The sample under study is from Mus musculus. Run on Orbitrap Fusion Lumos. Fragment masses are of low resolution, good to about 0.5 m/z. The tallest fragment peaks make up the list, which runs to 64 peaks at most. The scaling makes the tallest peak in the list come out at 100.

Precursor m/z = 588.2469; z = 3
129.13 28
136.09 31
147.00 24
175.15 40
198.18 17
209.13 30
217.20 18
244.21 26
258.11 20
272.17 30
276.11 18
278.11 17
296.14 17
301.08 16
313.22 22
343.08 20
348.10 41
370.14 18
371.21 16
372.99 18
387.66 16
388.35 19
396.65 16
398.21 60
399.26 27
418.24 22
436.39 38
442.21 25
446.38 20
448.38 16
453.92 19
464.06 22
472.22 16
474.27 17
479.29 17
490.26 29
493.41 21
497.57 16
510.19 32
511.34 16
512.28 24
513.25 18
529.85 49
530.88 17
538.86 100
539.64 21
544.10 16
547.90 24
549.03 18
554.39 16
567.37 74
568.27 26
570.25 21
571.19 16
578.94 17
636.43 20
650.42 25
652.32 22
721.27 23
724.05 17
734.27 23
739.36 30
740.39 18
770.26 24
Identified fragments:
m/z 147.00: y1 +K
m/z 244.21: y2 +P
m/z 301.08: y3 +G
m/z 398.21: y4 +P
m/z 652.32: y6 +SS[+79.9663]
m/z 739.36: y7 +S
m/z 734.27: y15++
m/z 209.13: b2 +AH
m/z 296.14: b3 +S
m/z 448.38: b10++
m/z 129.13: y1-H2O
m/z 554.39: y6-H3PO4
m/z 650.42: y13++ or b7
m/z 721.27: b8 or y7-H2O
m/z 740.39: y7 M+1
Shortlist:
* AHSPAEGASSESSS[+79.9663]PGPK | 75%
* AHSPAEGASSESS[+79.9663]SPGPK | 15%
* AHSPAEGASSES[+79.9663]SSPGPK | 5%
Same sequence; the site is what is uncertain.
Protein: Folliculin (Flcn, Q8QZS3)
Location: 60-77
Protein's organism: Mus musculus
Precursor neutral mass: 1761.719 Da